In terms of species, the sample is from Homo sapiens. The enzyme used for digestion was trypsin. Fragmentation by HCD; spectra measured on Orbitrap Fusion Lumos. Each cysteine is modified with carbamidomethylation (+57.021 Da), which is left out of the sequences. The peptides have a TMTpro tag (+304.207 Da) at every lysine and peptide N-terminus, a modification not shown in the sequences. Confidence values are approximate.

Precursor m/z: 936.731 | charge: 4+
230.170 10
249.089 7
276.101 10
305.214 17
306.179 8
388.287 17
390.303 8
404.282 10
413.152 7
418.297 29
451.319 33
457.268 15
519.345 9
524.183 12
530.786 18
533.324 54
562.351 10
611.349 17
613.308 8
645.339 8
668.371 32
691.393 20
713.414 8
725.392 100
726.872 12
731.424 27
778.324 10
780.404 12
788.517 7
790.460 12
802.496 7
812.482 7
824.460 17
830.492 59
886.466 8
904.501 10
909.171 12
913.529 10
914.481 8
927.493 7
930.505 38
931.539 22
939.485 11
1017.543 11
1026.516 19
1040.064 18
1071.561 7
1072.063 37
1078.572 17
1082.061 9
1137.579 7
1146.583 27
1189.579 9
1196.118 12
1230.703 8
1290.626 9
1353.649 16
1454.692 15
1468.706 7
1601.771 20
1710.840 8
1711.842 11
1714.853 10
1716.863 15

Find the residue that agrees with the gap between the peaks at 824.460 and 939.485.
The gap is 115.025, which matches aspartate (D), residue mass 115.027.

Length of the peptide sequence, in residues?
25 residues long.

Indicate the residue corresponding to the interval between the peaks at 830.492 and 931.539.
A difference of 101.047 is observed; it matches threonine (T), residue mass 101.048.

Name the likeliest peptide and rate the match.
IDPTVTM(+15.99)M(+15.99)QVEEKPDVTYSDVGGCK (0.99)

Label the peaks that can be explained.
y1 451.319
y2 611.349
y2^2+ 306.179
y3 668.371
y4 725.392
y5 824.460
y6 939.485
y7 1026.516
y8 1189.579
y9 1290.626
y12 1601.771
y13^2+ 1017.543
y14^2+ 1082.061
y15^2+ 1146.583
y16^2+ 1196.118
b1 418.297
b2 533.324
b4 731.424
b5 830.492
b6 931.539
b7 1078.572
b13^2+ 1072.063
y15-H2O^2+ 1137.579
b4-H2O 713.414
b5-H2O 812.482
b6-H2O 913.529
a1 390.303
a5 802.496
internal-TM(+15.99) 249.089
internal-M(+15.99)Q 276.101
internal-TM(+15.99)M(+15.99)Q 524.183
internal-EK 562.351
internal-EEK 691.393
internal-VEEK 790.460
whole tag 305.214

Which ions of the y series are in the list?
y1, y2, y3, y4, y5, y6, y7, y8, y9, y12, y13, y14, y15 and y16.

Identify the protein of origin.
26S proteasome regulatory subunit 7 (PSMC2, P35998), residues 157 to 181.

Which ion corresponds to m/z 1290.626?
The signal at m/z 1290.626 corresponds to y9, namely the last 9 residues (TYSDVGGCK), charge 1+.